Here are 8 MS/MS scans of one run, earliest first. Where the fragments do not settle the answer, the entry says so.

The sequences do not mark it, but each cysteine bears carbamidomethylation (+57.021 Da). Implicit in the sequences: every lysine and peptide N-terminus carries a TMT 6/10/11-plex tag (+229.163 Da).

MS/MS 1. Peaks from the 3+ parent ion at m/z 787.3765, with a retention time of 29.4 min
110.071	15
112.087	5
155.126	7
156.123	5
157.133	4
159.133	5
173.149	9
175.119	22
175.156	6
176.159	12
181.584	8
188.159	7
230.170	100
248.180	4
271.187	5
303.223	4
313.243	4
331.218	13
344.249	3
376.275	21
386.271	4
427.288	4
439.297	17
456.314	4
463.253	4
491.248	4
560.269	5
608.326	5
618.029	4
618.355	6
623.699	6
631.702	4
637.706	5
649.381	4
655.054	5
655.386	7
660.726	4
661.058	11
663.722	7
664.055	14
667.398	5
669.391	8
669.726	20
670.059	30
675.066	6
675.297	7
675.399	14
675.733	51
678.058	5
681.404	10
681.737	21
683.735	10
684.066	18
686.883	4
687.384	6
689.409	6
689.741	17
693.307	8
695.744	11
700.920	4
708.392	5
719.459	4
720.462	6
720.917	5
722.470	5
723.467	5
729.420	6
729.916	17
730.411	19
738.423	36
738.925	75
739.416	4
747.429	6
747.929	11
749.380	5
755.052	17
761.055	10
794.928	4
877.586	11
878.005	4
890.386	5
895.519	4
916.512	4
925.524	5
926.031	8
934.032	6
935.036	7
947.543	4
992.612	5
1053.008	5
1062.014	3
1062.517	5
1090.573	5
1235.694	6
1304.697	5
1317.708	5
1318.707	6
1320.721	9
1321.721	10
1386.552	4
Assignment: TCSDNT[Phospho]HNEDGSKK
Estimated probability: 65%
Alternative assignments: TCS[Phospho]DNTHNEDGSKK (confidence 25%)
The site of the modification is ambiguous.
Fragment assignments under the best match: 110.071 = Imm-H | 230.170 = tag ion | 303.223 = a1 | 331.218 = b1 | 376.275 = y1 | 439.297 = y4 2+ | 463.253 = a2 | 491.248 = b2 | 560.269 = b3-H2O | 618.355 = y7 2+ | 675.297 = b4-H2O | 686.883 = y8 2+ | 687.384 = y8 2+ iso1 | 693.307 = b4 | 877.586 = y4 | 890.386 = b6-H3PO4 | 992.612 = y5 | 1235.694 = y7

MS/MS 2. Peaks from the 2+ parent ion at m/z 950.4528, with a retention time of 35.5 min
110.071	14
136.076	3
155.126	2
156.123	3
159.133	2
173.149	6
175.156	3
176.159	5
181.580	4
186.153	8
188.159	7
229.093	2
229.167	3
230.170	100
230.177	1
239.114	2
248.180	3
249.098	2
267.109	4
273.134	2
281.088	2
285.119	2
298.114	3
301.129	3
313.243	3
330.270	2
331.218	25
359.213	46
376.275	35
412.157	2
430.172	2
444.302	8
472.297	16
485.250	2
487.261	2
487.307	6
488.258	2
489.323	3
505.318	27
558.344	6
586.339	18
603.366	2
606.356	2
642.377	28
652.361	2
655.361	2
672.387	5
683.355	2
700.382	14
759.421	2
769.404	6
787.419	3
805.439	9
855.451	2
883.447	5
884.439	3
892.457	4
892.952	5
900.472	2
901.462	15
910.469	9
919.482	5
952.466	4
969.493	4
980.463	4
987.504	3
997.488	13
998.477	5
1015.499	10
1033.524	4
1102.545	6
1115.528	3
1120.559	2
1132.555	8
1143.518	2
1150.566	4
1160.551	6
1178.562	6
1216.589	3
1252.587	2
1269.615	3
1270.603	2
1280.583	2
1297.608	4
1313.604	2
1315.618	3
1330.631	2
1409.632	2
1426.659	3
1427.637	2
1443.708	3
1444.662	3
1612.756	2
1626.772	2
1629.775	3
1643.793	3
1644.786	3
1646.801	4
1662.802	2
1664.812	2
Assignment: ELNNS[Phospho]NNYHEK
Estimated probability: 99%
Elemental formula: C72[13C]8H125N20[15N]2O29P
Calculated mass: 1898.8930 Da
Precursor mass error: -1.0 ppm
Fragment assignments: 110.071 = Imm-H | 136.076 = Imm-Y | 229.093 = int. NN | 230.170 = tag ion | 239.114 = int. HE-CO | 249.098 = int. HE-H2O | 267.109 = int. HE | 273.134 = int. YH-CO | 301.129 = int. YH | 331.218 = a1 | 359.213 = b1 | 376.275 = y1 | 430.172 = int. YHE | 444.302 = a2 | 472.297 = b2 | 487.307 = y2-H2O | 505.318 = y2 | 558.344 = a3 | 586.339 = b3 | 642.377 = y3 | 672.387 = a4 | 683.355 = b4-NH3 | 700.382 = b4 | 769.404 = b5-H3PO4 | 805.439 = y4 | 883.447 = b6-H3PO4 | 901.462 = p-H3PO4 2+ | 919.482 = y5 | 997.488 = b7-H3PO4 | 1033.524 = y6 | 1102.545 = y7-H3PO4 | 1160.551 = b8-H3PO4 | 1216.589 = y8-H3PO4 | 1297.608 = b9-H3PO4 | 1330.631 = y9-H3PO4 | 1426.659 = b10-H3PO4 | 1443.708 = y10-H3PO4

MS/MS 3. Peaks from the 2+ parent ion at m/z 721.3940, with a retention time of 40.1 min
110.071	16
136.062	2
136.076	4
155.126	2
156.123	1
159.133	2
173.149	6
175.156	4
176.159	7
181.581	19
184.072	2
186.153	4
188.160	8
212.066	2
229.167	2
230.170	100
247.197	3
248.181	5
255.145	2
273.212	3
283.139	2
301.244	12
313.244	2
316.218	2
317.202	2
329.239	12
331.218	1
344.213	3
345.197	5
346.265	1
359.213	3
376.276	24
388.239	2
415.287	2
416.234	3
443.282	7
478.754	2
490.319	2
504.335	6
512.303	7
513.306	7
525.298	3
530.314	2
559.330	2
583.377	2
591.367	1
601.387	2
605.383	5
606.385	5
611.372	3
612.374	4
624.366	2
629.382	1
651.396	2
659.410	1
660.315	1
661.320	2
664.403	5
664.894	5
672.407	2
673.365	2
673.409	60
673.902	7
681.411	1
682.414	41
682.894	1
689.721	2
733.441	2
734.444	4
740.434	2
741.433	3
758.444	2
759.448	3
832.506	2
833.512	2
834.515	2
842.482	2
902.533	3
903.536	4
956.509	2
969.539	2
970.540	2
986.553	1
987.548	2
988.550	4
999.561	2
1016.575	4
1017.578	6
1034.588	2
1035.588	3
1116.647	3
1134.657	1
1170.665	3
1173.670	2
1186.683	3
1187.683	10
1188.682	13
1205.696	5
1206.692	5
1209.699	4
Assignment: VNS[Phospho]VQTQK
Estimated probability: 90%
Elemental formula: C53[13C]8H107N14[15N]2O21P
Calculated mass: 1440.7743 Da
Precursor mass error: -0.6 ppm
Fragment assignments: 230.170 = tag ion | 301.244 = a1 | 329.239 = b1 | 376.276 = y1 | 415.287 = a2 | 443.282 = b2 | 504.335 = y2 | 512.303 = b3-H3PO4 | 605.383 = y3 | 611.372 = b4-H3PO4 | 672.407 = p-H3PO4 2+ | 733.441 = y4 | 832.506 = y5

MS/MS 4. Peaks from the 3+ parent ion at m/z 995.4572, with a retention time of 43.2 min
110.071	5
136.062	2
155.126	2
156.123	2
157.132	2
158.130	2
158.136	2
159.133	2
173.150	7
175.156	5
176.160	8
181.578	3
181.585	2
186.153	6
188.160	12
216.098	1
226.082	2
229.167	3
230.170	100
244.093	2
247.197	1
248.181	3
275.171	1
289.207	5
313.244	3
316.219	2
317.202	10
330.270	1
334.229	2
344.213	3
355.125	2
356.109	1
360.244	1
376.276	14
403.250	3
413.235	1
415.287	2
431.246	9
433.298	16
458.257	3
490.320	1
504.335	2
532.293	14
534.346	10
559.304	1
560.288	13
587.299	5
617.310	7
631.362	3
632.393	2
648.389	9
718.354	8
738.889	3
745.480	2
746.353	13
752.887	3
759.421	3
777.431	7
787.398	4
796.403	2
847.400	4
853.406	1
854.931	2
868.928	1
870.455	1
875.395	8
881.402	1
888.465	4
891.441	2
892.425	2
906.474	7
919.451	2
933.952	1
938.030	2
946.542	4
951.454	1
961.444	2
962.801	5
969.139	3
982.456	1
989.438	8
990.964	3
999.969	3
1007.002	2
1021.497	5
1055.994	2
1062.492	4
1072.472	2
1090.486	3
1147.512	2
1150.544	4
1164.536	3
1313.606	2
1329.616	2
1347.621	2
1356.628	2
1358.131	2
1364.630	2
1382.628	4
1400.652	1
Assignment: SNEGEENTGKS[Phospho]YEDEENTGK
Estimated probability: 99%
Elemental formula: C111[13C]12H194N28[15N]3O52P
Calculated mass: 2983.3540 Da
Precursor mass error: -1.4 ppm
Fragment assignments: 216.098 = int. NT | 226.082 = int. NE-H2O | 230.170 = tag ion | 244.093 = int. NE | 289.207 = a1 | 317.202 = b1 | 376.276 = y1 | 403.250 = a2 | 413.235 = b2-H2O | 415.287 = y2-H2O | 431.246 = b2 | 433.298 = y2 | 532.293 = a3 | 534.346 = y3 | 560.288 = b3 | 617.310 = b4 | 631.362 = y4-NH3 | 648.389 = y4 | 718.354 = a5 | 746.353 = b5 | 752.887 = b10 2+ | 759.421 = y5-H2O | 777.431 = y5 | 787.398 = b11-H3PO4 2+ | 847.400 = a6 | 868.928 = b12-H3PO4 2+ | 870.455 = y11-H3PO4 2+ | 875.395 = b6 | 888.465 = y6-H2O | 906.474 = y6 | 961.444 = a7 | 962.801 = p-H3PO4 3+ | 989.438 = b7 | 990.964 = b14-H3PO4 2+ | 1021.497 = y7 | 1062.492 = a8 | 1072.472 = b8-H2O | 1090.486 = b8 | 1147.512 = b9 | 1150.544 = y8 | 1313.606 = y9 | 1382.628 = y10-H3PO4

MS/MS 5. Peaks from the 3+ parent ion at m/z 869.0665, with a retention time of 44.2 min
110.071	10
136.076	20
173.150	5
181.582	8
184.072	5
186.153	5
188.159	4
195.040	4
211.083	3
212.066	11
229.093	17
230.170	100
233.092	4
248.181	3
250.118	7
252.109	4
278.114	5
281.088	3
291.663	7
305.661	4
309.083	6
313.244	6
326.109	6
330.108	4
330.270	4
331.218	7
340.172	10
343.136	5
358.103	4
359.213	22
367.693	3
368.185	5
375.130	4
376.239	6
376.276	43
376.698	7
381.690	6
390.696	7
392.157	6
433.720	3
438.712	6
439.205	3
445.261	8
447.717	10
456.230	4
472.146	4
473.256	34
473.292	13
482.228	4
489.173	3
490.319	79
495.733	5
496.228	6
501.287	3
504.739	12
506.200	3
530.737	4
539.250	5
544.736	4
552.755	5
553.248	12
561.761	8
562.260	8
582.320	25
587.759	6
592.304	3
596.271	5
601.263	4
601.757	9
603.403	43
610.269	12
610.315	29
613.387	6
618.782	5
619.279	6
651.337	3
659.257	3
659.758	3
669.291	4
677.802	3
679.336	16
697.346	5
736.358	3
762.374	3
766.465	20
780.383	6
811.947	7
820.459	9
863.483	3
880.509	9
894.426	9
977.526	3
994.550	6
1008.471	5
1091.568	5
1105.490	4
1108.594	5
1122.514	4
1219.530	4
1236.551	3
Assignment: ENHS[Phospho]TNNNNYNNNYINK
Estimated probability: 55%
Alternative assignments: ENHST[Phospho]NNNNYNNNYINK (confidence 40%)
The site of the modification is ambiguous.
Fragment assignments under the best match: 110.071 = Imm-H | 136.076 = Imm-Y | 229.093 = int. NN | 230.170 = tag ion | 250.118 = int. NY-CO | 252.109 = int. NH | 278.114 = int. NY | 305.661 = b3 2+ | 331.218 = a1 | 340.172 = b4-H3PO4 2+ | 343.136 = int. NNN | 359.213 = b1 | 376.276 = y1 | 390.696 = b5-H3PO4 2+ | 392.157 = int. NNY | 445.261 = a2 | 447.717 = b6-H3PO4 2+ | 456.230 = b2-NH3 | 473.256 = b2 | 473.292 = y2-NH3 | 490.319 = y2 | 504.739 = b7-H3PO4 2+ | 506.200 = int. NNNY | 561.761 = b8-H3PO4 2+ | 562.260 = b8-H3PO4 2+ iso1 | 582.320 = a3 | 592.304 = b3-H2O | 603.403 = y3 | 610.315 = b3 | 618.782 = b9-H3PO4 2+ | 619.279 = b9-H3PO4 2+ iso1 | 659.257 = b9-NH3 2+ | 659.758 = b9-NH3 2+ iso1 | 679.336 = b4-H3PO4 | 766.465 = y4 | 780.383 = b5-H3PO4 | 863.483 = y5-NH3 | 880.509 = y5 | 894.426 = b6-H3PO4 | 977.526 = y6-NH3 | 994.550 = y6 | 1008.471 = b7-H3PO4 | 1091.568 = y7-NH3 | 1108.594 = y7 | 1122.514 = b8-H3PO4 | 1236.551 = b9-H3PO4

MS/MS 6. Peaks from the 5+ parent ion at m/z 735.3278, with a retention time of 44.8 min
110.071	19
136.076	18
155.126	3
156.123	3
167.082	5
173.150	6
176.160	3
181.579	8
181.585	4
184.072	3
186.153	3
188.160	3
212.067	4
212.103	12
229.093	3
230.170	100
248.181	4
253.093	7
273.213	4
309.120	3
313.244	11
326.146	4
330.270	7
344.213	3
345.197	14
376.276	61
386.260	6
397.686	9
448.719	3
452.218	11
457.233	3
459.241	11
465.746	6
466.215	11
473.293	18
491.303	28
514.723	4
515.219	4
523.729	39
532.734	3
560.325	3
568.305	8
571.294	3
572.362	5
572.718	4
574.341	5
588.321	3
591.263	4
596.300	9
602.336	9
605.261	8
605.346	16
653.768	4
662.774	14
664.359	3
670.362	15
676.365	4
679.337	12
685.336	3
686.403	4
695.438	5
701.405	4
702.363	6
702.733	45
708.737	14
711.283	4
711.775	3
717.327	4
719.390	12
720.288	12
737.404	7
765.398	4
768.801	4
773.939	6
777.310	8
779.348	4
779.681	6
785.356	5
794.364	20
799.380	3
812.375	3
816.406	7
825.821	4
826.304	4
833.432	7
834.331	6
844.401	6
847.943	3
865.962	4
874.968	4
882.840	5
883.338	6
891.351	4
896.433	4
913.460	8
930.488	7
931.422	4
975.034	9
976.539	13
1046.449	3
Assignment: DNHT[Phospho]DHDYDDNNNVKDEYPNNNDK
Estimated probability: 99%
Elemental formula: C141[13C]12H226N40[15N]3O60P
Calculated mass: 3671.6006 Da
Precursor mass error: +0.5 ppm
Fragment assignments: 110.071 = Imm-H | 136.076 = Imm-Y | 212.103 = int. PN | 229.093 = int. NN | 230.170 = tag ion | 253.093 = int. DH | 326.146 = int. PNN | 345.197 = b1 | 376.276 = y1 | 397.686 = b5-H3PO4 2+ | 457.233 = y6-NH3 2+ | 459.241 = b2 | 465.746 = y6 2+ | 466.215 = b6-H3PO4 2+ | 473.293 = y2-H2O | 491.303 = y2 | 523.729 = b7-H3PO4 2+ | 568.305 = a3 | 572.362 = int. VKD | 572.718 = b7 2+ | 588.321 = y3-NH3 | 596.300 = b3 | 602.336 = int. KDE | 605.261 = b8-H3PO4 2+ | 605.346 = y3 | 662.774 = b9-H3PO4 2+ | 679.337 = b4-H3PO4 | 686.403 = int. NVKD | 701.405 = int. VKDE | 702.363 = y4-NH3 | 719.390 = y4 | 720.288 = b10-H3PO4 2+ | 765.398 = int. KDEY | 777.310 = b4 | 794.364 = b5-H3PO4 | 816.406 = y5-NH3 | 826.304 = b11 2+ | 833.432 = y5 | 834.331 = b12-H3PO4 2+ | 847.943 = y10 2+ | 891.351 = b13-H3PO4 2+ | 913.460 = y6-NH3 | 930.488 = y6 | 931.422 = b6-H3PO4 | 1046.449 = b7-H3PO4

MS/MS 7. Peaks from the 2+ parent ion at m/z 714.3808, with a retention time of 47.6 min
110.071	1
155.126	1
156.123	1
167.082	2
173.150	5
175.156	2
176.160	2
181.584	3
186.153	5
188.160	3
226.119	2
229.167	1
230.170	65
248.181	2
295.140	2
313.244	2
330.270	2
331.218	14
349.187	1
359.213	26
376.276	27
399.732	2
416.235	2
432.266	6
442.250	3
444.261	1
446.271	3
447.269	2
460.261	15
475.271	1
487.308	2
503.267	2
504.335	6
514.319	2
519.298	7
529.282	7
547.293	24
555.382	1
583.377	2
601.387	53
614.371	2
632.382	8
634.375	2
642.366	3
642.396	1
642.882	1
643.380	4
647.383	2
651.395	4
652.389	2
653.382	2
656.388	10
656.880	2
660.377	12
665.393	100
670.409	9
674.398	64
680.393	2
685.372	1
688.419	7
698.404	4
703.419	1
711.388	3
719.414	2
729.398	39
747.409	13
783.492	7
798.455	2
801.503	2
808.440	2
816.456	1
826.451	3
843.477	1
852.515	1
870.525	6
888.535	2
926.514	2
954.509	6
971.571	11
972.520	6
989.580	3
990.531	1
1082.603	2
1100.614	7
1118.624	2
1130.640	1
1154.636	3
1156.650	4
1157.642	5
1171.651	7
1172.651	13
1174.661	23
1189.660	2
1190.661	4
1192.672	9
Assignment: ETSLS[Phospho]PQK
Estimated probability: 99%
Elemental formula: C53[13C]8H105N12[15N]2O22P
Calculated mass: 1426.7475 Da
Precursor mass error: -0.3 ppm
Fragment assignments: 226.119 = int. PQ | 230.170 = tag ion | 331.218 = a1 | 359.213 = b1 | 376.276 = y1 | 432.266 = a2 | 442.250 = b2-H2O | 460.261 = b2 | 487.308 = y2-NH3 | 504.335 = y2 | 519.298 = a3 | 529.282 = b3-H2O | 547.293 = b3 | 583.377 = y3-H2O | 601.387 = y3 | 632.382 = a4 | 642.366 = b4-H2O | 660.377 = b4 | 665.393 = p-H3PO4 2+ | 670.409 = y4-H3PO4 | 729.398 = b5-H3PO4 | 783.492 = y5-H3PO4 | 826.451 = b6-H3PO4 | 870.525 = y6-H3PO4 | 954.509 = b7-H3PO4 | 971.571 = y7-H3PO4

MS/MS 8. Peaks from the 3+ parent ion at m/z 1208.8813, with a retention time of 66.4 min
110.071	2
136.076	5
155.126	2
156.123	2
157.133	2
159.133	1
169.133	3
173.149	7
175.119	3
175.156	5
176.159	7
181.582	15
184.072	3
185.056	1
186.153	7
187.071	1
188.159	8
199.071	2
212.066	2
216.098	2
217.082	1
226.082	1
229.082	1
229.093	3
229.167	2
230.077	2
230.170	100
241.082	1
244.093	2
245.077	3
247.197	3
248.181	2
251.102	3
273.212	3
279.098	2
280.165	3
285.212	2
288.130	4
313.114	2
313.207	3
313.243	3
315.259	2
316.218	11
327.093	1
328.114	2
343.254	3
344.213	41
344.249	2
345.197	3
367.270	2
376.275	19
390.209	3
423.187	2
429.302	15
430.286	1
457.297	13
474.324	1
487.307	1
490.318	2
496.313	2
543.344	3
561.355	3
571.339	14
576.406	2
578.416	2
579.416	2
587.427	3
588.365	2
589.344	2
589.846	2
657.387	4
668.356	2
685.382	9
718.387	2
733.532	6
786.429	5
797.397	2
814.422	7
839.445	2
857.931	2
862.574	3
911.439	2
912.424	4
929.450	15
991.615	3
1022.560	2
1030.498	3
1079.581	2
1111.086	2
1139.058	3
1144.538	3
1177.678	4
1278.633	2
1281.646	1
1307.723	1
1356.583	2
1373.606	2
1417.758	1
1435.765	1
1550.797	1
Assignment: NINNEDTNNDETIDY[Phospho]DEEGEEEKK
Estimated probability: 65%
Alternative assignments: NINNEDTNNDET[Phospho]IDYDEEGEEEKK (confidence 30%)
The site of the modification is ambiguous.
Fragment assignments under the best match: 136.076 = Imm-Y | 187.071 = int. EG | 199.071 = int. DT-H2O | 216.098 = int. TN | 217.082 = int. DT | 226.082 = int. NE-H2O | 229.093 = int. NN | 230.077 = int. ND | 230.170 = tag ion | 244.093 = int. NE | 245.077 = int. ED | 316.218 = a1 | 344.213 = b1 | 367.270 = y2 2+ | 376.275 = y1 | 429.302 = a2 | 457.297 = b2 | 487.307 = y4-H2O 2+ | 496.313 = y4 2+ | 543.344 = a3 | 571.339 = b3 | 589.344 = y6 2+ | 589.846 = y6 2+ iso1 | 657.387 = a4 | 668.356 = b4-NH3 | 685.382 = b4 | 718.387 = y8 2+ | 733.532 = y2 | 786.429 = a5 | 797.397 = b5-NH3 | 814.422 = b5 | 862.574 = y3 | 911.439 = b6-H2O | 912.424 = b6-NH3 | 929.450 = b6 | 991.615 = y4 | 1030.498 = b7 | 1144.538 = b8 | 1177.678 = y6 | 1356.583 = b10-NH3 | 1373.606 = b10 | 1417.758 = y8-H2O | 1435.765 = y8 | 1550.797 = y9

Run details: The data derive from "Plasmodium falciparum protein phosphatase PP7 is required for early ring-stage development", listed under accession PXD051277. This sample is of Plasmodium falciparum 3D7 origin. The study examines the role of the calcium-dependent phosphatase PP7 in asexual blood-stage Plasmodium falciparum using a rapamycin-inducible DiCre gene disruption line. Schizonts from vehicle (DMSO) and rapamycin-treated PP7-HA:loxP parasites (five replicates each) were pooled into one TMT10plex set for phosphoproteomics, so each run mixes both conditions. The sample: strain: 3D7 DiCre PP7-HA:loxP; material: schizonts (saponin-lysed parasite pellet); medium: RPMI 1640 with Albumax II in human erythrocytes; extract: SMOAC phosphopeptide enrichment, basic reversed-phase fractionation; tmt channels: vehicle (DMSO) vs rapamycin-induced PP7 disruption, 5 each; fraction: fraction 4. Proteolysis was carried out with trypsin. Peptides were fragmented with HCD and the spectra were recorded on Orbitrap Eclipse.